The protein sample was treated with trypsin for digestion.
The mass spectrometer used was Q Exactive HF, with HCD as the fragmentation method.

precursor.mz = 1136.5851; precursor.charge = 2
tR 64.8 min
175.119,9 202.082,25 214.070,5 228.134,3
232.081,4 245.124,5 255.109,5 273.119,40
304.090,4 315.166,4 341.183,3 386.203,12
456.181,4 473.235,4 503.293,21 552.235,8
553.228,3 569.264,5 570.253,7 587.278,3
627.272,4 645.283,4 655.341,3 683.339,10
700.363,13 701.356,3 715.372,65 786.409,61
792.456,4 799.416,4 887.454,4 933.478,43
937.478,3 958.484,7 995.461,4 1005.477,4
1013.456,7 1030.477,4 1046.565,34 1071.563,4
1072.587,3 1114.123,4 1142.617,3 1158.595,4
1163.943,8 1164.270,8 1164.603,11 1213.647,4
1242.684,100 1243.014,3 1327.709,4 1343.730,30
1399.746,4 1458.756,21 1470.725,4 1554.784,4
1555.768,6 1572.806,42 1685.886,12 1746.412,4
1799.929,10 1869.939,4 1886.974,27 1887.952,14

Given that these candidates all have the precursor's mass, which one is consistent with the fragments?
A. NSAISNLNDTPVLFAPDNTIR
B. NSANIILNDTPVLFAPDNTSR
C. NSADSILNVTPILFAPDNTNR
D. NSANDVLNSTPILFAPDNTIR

A, i.e. NSAISNLNDTPVLFAPDNTIR. Matched b and y ions per candidate: 20 for A, 3 for B, 5 for C and 8 for D.

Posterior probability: 99%
Fragment annotation:
ion	m/z
y1	175.119
b2	202.082
internal NL	228.134
a3	245.124
b3-H2O	255.109
b3	273.119
internal ISN	315.166
b4	386.203
b5	473.235
y4	503.293
b6-H2O	569.264
b6-NH3	570.253
b6	587.278
b7-NH3	683.339
b7	700.363
y6	715.372
y7	786.409
y8	933.478
b10-NH3	1013.456
b10	1030.477
y9	1046.565
y11	1242.684
y12	1343.730
y13	1458.756
y14-H2O	1554.784
y14-NH3	1555.768
y14	1572.806
y15	1685.886
y16	1799.929
y17-NH3	1869.939
y17	1886.974